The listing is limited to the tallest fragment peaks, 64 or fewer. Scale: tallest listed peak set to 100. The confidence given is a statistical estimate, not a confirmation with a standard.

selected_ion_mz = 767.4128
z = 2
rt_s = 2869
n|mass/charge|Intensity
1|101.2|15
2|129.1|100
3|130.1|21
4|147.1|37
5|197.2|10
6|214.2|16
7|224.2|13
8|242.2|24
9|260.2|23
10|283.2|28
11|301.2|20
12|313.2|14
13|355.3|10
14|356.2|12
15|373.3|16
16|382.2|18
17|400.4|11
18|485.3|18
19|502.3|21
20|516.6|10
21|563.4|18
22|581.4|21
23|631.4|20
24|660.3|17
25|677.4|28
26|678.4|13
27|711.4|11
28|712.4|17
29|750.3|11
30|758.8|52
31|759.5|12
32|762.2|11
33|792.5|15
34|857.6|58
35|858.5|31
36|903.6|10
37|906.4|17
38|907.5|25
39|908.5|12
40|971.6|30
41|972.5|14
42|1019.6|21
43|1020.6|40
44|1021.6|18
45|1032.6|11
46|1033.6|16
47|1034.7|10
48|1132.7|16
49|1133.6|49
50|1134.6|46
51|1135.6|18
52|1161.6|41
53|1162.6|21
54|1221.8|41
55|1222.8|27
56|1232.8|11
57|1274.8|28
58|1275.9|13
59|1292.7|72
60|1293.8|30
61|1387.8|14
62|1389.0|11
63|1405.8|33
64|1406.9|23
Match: KLASYNPEEELIK, 99%
PTMs: none | Formula: C69H112N16O23 | Monoisotopic mass: 1532.8086 Da | Source protein: Calmodulin (TGME49_269442, A0A125YUL9) | Precursor neutral mass: 1532.811 Da
Ions assigned: y1 at 147.1 | y2 at 260.2 | y3 at 373.3 | y4 at 502.3 | y5 at 631.4 | y7 at 857.6 | y8 at 971.6 | y9 at 1134.6 | y10 at 1221.8 | y11 at 1292.7 | y12 at 1405.8 | b2 at 242.2 | b3 at 313.2 | b4 at 400.4 | b5 at 563.4 | b6 at 677.4 | b8 at 903.6 | b9 at 1032.6 | b10 at 1161.6 | b10 2+ at 581.4 | b11 at 1274.8 | b12 at 1387.8 | y1-H2O at 129.1 | b2-H2O at 224.2 | b6-NH3 at 660.3 | a1 at 101.2 | a2 at 214.2 | p-H2O 2+ at 758.8 | b6 iso1 at 678.4 | y7 iso1 at 858.5 | y8 iso1 at 972.5 | y9 iso1 at 1135.6 | b10 iso1 at 1162.6 | y10 iso1 at 1222.8 | b11 iso1 at 1275.9 | y11 iso1 at 1293.8 | b12 iso1 at 1389.0 | y12 iso1 at 1406.9

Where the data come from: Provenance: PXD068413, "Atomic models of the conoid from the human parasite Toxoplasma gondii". The sample was prepared from Toxoplasma gondii. Digested with trypsin. MS instrument: Orbitrap Eclipse. Expect fragment mass errors of up to 0.5 m/z.